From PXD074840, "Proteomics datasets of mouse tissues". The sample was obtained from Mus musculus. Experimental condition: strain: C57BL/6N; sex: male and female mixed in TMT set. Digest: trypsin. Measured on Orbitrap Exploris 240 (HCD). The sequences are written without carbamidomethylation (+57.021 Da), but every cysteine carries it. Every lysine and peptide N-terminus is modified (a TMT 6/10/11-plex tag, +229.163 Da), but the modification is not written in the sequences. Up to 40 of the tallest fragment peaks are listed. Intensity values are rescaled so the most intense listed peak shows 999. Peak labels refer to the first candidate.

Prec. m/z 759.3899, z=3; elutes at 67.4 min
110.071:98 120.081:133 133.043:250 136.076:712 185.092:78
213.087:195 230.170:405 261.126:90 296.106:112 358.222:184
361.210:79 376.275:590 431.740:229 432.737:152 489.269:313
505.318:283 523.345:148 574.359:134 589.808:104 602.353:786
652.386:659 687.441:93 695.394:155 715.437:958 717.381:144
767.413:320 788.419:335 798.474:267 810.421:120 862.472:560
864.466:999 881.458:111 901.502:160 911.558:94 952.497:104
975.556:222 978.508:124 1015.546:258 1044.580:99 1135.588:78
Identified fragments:
y1 376.28
y2 505.32
y3 652.39
y4 767.41
y5 864.47
y5(2+) 432.74
y6 978.51
b1 361.21
b2 489.27
b3 602.35
b4 715.44
b5 862.47
b6 975.56
b7 1135.59
b5-64 798.47
b6-64 911.56
a3 574.36
a4 687.44
internal-PD-28 185.09
internal-PD 213.09
internal-IM[Oxidation] 261.13
Imm-F 120.08
Imm-C(cam) 133.04
Imm-Y 136.08
tag ion 230.17
Suggested sequence: MQLIM[Oxidation]LCYNPDFEK
Assignment confidence: 0.99
Molecular formula: C96[13C]8H164N20[15N]2O28S3 | Calculated monoisotopic mass: 2275.1457 Da | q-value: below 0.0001 | Source protein: Glutathione S-transferase Mu 1 (Gstm1, P10649) | Residues the ladder does not order: none